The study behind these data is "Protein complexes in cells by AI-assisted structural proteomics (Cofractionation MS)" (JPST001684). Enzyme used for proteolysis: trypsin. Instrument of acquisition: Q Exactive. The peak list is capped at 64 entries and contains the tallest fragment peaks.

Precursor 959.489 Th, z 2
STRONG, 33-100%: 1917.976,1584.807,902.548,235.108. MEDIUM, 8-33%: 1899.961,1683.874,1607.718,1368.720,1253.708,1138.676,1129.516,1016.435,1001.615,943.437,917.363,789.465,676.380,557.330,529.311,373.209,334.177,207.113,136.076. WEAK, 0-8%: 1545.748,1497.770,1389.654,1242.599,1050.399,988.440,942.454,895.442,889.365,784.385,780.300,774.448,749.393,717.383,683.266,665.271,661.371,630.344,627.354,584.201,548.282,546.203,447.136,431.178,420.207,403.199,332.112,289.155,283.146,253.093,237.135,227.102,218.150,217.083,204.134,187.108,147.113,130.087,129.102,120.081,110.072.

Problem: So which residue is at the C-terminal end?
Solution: Lysine [K].

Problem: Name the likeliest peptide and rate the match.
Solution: AYVSEDDHVLLFRPEK [almost certain]

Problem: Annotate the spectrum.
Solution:
prec 1917.976
b2 235.108
y7 902.548
y13 1584.807
a2 207.113
y6 789.465
y9 1138.676
y5 676.380
y14 1683.874
y8 1001.615
imm Y 136.076
b9 1016.435
y4 529.311
b8 917.363
y3 373.209
b3 334.177
b10 1129.516
y11 1368.720
y10 1253.708
b11 1242.599
a8 889.365
y12 1497.770
y1 147.113
y1-H2O 129.102
internal-PE 227.102
internal-SEDD 447.136
imm F 120.081
internal-VS 187.108
imm H 110.072
y1-NH3 130.087
b7 780.300
a9 988.440
internal-SE 217.083
internal-VSED 431.178
y12(2+) 749.393
y13-NH3(2+) 784.385
b4-H2O 403.199
y10(2+) 627.354
internal-DH 253.093
internal-SED 332.112
internal-HV 237.135

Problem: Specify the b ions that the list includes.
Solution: b2, b3, b7, b8, b9, b10 and b11.

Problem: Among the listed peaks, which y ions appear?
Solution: y1, y3, y4, y5, y6, y7, y8, y9, y10, y11, y12, y13 and y14.

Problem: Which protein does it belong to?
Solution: Branched-chain-amino-acid aminotransferase 2 (ilvK, P39576), residues 76 to 91.

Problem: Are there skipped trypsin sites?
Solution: None were missed.